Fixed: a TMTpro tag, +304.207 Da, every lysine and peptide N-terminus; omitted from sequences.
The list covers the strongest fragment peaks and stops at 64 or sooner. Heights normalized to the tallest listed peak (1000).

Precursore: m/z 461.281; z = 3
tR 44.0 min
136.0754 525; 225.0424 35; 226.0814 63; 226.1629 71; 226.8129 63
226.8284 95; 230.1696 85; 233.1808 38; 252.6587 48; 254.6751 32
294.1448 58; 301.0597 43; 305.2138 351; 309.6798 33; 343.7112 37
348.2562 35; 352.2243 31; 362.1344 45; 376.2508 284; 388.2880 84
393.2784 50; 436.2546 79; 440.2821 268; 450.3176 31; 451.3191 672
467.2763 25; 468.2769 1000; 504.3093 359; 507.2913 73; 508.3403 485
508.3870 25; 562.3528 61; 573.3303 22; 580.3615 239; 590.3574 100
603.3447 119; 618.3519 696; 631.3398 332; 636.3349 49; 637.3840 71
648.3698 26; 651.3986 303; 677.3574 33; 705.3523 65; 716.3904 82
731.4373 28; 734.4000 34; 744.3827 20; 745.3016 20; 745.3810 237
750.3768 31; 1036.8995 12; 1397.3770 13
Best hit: AQNIAEK
Confidence in the match: 0.50
Close rivals: AQNLAEK (confidence 0.50)
These differ only by I and L, which have the same mass.
Matched peaks, assuming the first:
ion	m/z
y1 +K	451.3191
y1++	226.1629
y2 +E	580.3615
y3 +A	651.3986
b1 +A	376.2508
b2 +Q	504.3093
b3 +N	618.3519
b4 +I	731.4373
y2-H2O	562.3528
a1	348.2562
a3	590.3574
whole tag	305.2138

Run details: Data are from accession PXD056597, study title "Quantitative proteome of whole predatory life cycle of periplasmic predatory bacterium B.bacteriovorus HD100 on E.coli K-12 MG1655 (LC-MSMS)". The sample derives from Bdellovibrio bacteriovorus HD100. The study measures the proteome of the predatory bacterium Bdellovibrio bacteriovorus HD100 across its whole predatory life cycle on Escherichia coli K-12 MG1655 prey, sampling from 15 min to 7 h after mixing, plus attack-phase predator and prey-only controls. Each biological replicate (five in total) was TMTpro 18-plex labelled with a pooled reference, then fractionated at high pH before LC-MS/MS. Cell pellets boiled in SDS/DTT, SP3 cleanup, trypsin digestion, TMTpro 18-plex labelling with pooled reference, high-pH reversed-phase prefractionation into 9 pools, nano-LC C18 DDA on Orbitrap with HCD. Protease for the digest: trypsin. What were the spectra measured on? Orbitrap Fusion Lumos.